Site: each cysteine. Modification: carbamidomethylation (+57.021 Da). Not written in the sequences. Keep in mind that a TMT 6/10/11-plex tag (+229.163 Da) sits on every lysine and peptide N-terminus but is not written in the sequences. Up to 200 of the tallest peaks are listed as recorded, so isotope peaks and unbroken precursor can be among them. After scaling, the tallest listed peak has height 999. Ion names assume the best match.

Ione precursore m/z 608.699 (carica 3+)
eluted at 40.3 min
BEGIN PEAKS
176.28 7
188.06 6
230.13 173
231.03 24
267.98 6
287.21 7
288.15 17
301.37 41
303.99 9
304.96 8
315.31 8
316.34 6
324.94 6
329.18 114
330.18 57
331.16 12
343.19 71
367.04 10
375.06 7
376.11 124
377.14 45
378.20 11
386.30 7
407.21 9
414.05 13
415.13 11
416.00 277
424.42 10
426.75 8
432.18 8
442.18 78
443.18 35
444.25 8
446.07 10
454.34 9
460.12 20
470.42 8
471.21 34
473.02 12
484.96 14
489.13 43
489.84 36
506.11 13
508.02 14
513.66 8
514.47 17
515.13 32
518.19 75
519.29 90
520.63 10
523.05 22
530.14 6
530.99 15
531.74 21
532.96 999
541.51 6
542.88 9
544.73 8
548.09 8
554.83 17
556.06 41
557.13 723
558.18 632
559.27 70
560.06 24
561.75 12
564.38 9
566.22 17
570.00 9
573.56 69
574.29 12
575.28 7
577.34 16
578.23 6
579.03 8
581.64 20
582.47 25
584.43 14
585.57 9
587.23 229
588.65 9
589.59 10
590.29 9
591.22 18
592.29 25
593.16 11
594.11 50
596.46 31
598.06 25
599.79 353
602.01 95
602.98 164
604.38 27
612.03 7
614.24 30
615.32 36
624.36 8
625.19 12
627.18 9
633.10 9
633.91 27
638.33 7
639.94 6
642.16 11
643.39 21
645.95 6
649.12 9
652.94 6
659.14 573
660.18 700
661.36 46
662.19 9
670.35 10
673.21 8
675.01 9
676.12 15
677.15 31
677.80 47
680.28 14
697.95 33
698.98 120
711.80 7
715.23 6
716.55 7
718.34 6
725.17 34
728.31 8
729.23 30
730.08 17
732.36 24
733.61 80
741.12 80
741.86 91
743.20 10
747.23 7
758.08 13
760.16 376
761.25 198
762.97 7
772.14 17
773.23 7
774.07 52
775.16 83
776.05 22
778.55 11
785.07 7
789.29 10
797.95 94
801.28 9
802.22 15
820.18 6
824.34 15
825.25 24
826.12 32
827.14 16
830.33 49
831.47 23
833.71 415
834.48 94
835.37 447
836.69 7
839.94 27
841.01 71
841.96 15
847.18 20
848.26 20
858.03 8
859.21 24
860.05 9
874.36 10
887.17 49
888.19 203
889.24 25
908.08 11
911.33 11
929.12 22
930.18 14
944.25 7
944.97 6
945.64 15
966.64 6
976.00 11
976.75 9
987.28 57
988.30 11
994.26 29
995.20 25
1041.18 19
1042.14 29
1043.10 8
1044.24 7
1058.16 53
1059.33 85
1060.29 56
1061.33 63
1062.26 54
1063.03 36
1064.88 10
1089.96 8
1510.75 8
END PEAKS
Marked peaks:
ion	m/z
y1	376.11
y2	733.61
y3(2+)	416.00
y5(2+)	532.96
y7(2+)	633.91
y9(2+)	741.86
b1	343.19
b2	471.21
b5	760.16
b6	847.18
b7	994.26
precursor-H2O(3+)	602.98
y1 M+1	377.14
b5 M+1	761.25
ID: IQSSDSFPKK [near certain]
Elemental formula: C74[13C]12H141N16[15N]3O23; Calculated mass: 1823.0761 Da; Matched intensity: 23%; Bond coverage: 8 of 9; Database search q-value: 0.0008; Species: Mus musculus; Neutral mass: 1823.075 Da

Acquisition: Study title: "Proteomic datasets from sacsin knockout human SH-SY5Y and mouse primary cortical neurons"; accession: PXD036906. The biological material was derived from Mus musculus. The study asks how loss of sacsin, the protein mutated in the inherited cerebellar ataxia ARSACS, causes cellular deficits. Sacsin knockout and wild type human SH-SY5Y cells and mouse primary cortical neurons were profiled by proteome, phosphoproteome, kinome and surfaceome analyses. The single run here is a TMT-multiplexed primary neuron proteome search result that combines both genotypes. The digesting enzyme was trypsin. Fragmentation method: CID. Fragment tolerance: 0.5 m/z.